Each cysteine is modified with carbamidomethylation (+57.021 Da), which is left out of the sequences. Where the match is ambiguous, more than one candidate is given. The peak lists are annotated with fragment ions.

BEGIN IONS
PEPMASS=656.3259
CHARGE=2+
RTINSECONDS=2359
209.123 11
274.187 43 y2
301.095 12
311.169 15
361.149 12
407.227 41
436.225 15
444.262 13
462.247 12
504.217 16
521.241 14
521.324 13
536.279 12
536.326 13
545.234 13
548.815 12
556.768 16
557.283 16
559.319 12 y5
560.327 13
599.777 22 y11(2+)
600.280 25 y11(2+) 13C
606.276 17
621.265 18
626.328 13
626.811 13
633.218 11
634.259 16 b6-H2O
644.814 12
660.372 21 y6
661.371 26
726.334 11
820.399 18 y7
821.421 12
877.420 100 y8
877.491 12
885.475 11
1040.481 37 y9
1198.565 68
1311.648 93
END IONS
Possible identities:
- LSAYGCTVADVR	high
Order not fixed by the main ion series: S2-A3, V8-D10, V11-R12

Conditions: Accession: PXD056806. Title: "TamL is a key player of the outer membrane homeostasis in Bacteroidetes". The sample comes from Flavobacterium johnsoniae. Experimental condition: medium: CYE medium. The digestion used trypsin. Instrument: timsTOF Pro.